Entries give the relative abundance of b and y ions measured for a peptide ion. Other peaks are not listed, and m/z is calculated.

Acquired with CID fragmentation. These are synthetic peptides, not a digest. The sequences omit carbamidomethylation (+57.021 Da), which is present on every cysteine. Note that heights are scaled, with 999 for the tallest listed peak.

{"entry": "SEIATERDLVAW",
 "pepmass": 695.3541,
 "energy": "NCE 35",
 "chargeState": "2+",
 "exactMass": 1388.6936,
 "peak_mz": [205.097,217.082,276.134,330.166,375.203,380.211,394.201,401.203,488.287,495.256,502.251,508.256,530.775,557.791,587.317,593.309,603.314,631.293,759.415,787.394,888.457,902.421,989.505,1015.505,1060.542,1114.574,1173.626,1185.611,1302.669],
 "I": [116,21,412,30,81,2,4,45,15,8,17,32,13,120,90,509,38,41,47,40,34,20,106,228,55,999,9,473,1],
 "annotation": ["y1","b2","y2","b3","y3","y6++","b7++","b4","y4","y8++","b5","b9++","y9++","b10++","y10++","b11++","y5","b6","y6","b7","y7","b8","y8","b9","y9","b10","y10","b11","y11"]}

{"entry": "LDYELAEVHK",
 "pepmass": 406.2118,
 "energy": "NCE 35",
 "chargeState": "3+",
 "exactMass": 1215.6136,
 "peak_mz": [142.589,147.113,192.124,229.118,256.645,284.172,292.164,348.706,383.240,392.182,413.227,494.759,512.283,521.224,535.761,552.272,583.320,634.308,696.404,705.345,825.446,834.388,933.456,988.510],
 "I": [1,12,5,121,6,10,22,49,28,9,11,999,55,37,8,968,53,31,63,8,14,4,1,1],
 "annotation": ["y2++","y1","y3++","b2","y4++","y2","y5++","y6++","y3","b3","y7++","y8++","y4","b4","b9++","y9++","y5","b5","y6","b6","y7","b7","b8","y8"]}

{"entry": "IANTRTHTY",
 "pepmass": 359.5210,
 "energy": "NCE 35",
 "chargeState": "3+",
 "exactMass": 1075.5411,
 "peak_mz": [182.081,185.128,261.121,278.664,283.129,299.171,339.172,389.696,397.717,400.219,420.188,446.717,448.241,482.236,521.235,556.320,657.368,677.337,778.384,892.427],
 "I": [16,60,1,3,41,9,3,12,42,1,1,487,66,999,2,1,1,1,1,1],
 "annotation": ["y1","b2","y4++","b5++","y2","b3","y5++","y6++","b7++","b4","y3","y7++","b8++","y8++","y4","b5","b6","y5","y6","y7"]}

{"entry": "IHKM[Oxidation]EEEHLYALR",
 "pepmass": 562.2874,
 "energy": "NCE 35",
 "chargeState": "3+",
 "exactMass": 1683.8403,
 "peak_mz": [175.119,190.126,251.150,288.203,318.197,328.165,359.240,379.245,386.727,392.687,451.248,457.208,522.303,525.737,526.281,580.291,582.279,635.388,653.808,655.323,663.811,699.330,717.856,772.446,784.366,786.385,901.489,913.408,1030.532,1050.467,1159.574,1306.610],
 "I": [30,7,342,20,11,3,103,58,138,24,177,43,336,333,333,48,190,247,385,104,46,59,999,42,112,94,19,60,4,4,15,1],
 "annotation": ["y1","b3++","b2","y2","y5++","b5++","y3","b3","y6++","b6++","y7++","b7++","y4","b8++","b4","y9++","b9++","y5","y10++","b5","b10++","b11++","y11++","y6","b6","y12++","y7","b7","y8","b8","y9","y10"]}

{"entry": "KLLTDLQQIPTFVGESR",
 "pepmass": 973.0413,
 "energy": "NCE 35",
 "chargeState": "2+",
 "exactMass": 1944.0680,
 "peak_mz": [355.270,391.194,448.215,456.318,470.777,503.272,527.319,547.283,567.301,571.345,631.330,684.429,687.872,694.352,745.386,749.437,795.400,812.488,842.469,852.452,885.985,892.452,908.994,940.546,1005.536,1053.630,1133.595,1150.683,1251.731,1261.654,1374.738,1398.799,1489.765,1497.868,1554.889,1590.812,1683.932,1703.896,1770.964,1816.980],
 "I": [11,3,79,7,1,1,1,43,1,76,6,54,2,39,1,3,59,100,4,6,1,999,17,145,204,466,140,10,20,117,153,28,51,71,5,57,30,19,9,7],
 "annotation": ["b3","y3","y4","b4","b8++","y9++","b9++","y5","y10++","b5","y11++","b6","y12++","y6","y13++","b13++","y7","b7","b15++","y15++","b16++","y8","y16++","b8","y9","b9","y10","b10","b11","y11","y12","b12","y13","b13","b14","y14","b15","y15","b16","y16"]}

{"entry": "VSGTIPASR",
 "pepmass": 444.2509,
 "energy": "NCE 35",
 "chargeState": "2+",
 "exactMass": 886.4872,
 "peak_mz": [175.119,187.108,215.624,244.129,262.151,272.166,333.188,345.177,351.201,394.717,430.241,458.261,543.325,555.314,626.351,644.373,701.394,713.383,788.426],
 "I": [11,110,7,13,9,14,11,78,16,22,999,259,183,7,7,43,374,16,89],
 "annotation": ["y1","b2","y4++","b3","y2","y5++","y3","b4","y7++","y8++","y4","b5","y5","b6","b7","y6","y7","b8","y8"]}

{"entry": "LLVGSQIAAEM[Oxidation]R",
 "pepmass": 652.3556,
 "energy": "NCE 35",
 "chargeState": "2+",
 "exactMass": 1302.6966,
 "peak_mz": [227.175,322.154,326.244,383.265,417.711,451.197,461.227,470.297,489.737,522.234,539.271,593.271,595.814,598.356,706.355,711.440,782.477,834.414,853.514,921.446,978.467,982.557,1077.536,1129.592,1190.620],
 "I": [198,151,96,39,7,410,34,55,13,793,995,999,92,230,481,459,461,249,245,215,745,132,322,57,2],
 "annotation": ["b2","y2","b3","b4","y7++","y3","y8++","b5","y9++","y4","y10++","y5","y11++","b6","y6","b7","b8","y7","b9","y8","y9","b10","y10","b11","y11"]}

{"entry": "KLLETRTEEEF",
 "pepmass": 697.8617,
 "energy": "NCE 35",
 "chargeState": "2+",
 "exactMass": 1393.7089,
 "peak_mz": [242.186,295.129,355.270,371.235,421.758,424.171,456.209,484.313,486.280,520.730,550.801,553.214,577.272,585.361,615.322,633.814,654.262,741.462,810.363,842.509,911.411,971.552,1040.453,1100.595,1153.537,1229.637,1266.621],
 "I": [44,12,34,4,21,8,9,66,54,2,236,7,5,17,999,19,20,73,80,32,363,134,289,119,639,34,413],
 "annotation": ["b2","y2","b3","b6++","b7++","y3","y7++","b4","b8++","y8++","b9++","y4","y9++","b5","b10++","y10++","y5","b6","y6","b7","y7","b8","y8","b9","y9","b10","y10"]}